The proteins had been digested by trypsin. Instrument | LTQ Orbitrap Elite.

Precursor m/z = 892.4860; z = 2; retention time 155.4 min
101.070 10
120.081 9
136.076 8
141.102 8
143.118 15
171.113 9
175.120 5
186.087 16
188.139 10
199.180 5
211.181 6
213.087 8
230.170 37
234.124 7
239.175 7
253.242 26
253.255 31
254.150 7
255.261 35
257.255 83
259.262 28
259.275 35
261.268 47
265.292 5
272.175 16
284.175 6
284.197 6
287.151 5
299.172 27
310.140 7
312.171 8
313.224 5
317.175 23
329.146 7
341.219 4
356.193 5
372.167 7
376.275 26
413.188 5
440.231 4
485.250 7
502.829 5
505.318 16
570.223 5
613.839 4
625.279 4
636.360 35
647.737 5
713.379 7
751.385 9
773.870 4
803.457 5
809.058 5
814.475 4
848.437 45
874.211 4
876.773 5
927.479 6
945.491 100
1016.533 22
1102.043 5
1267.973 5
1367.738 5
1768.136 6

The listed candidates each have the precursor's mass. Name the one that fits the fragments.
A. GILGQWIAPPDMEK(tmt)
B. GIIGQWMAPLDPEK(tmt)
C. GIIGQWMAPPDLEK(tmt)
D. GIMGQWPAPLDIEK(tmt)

A - GILGQWIAPPDMEK(tmt). How many b and y ions match? 10 for A, 5 for B, 5 for C and 3 for D.

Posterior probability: 99%
Assigned peaks: 101.070 is Imm-Q; 143.118 is a2; 171.113 is b2; 230.170 is cleaved tag; 284.197 is b3; 299.172 is internal LGQ; 310.140 is internal PPD; 313.224 is a4; 341.219 is b4; 372.167 is internal GQW; 376.275 is y1; 485.250 is internal LGQW; 505.318 is y2; 570.223 is internal PPDME; 636.360 is y3; 713.379 is y10-H2O 2+; 751.385 is y4; 848.437 is y5; 927.479 is y6-H2O; 945.491 is y6; 1016.533 is y7